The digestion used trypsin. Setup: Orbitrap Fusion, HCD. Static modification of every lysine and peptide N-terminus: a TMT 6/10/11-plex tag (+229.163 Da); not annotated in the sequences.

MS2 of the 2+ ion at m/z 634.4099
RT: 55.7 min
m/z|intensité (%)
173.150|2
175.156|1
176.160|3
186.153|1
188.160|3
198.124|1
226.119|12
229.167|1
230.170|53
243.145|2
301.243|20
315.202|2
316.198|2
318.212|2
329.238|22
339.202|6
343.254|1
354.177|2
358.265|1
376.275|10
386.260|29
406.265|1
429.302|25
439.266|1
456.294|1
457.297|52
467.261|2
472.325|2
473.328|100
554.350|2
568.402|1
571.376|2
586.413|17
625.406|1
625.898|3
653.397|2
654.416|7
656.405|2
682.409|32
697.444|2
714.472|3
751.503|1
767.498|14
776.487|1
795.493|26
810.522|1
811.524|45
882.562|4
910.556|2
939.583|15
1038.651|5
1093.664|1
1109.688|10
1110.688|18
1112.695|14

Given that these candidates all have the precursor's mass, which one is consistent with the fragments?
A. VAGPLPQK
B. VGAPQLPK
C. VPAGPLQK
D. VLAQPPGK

Final answer: B, VGAPQLPK.

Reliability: 99%
Peak assignments: {"y2": 473.328, "intact tag": 230.170, "b3": 457.297, "y5": 811.524, "b5": 682.409, "b2": 386.260, "b6": 795.493, "a3": 429.302, "b1": 329.238, "a1": 301.243, "y3": 586.413, "y7": 939.583, "a6": 767.498, "internal-PQ": 226.119, "y1": 376.275, "a5": 654.416, "internal-PQL": 339.202, "y6": 882.562, "y4": 714.472, "precursor-17^2": 625.898, "b4": 554.350, "y4-17": 697.444, "internal-GAPQ": 354.177, "y5^2": 406.265, "a2": 358.265, "precursor-18^2": 625.406, "y3-18": 568.402, "internal-PQ-28": 198.124}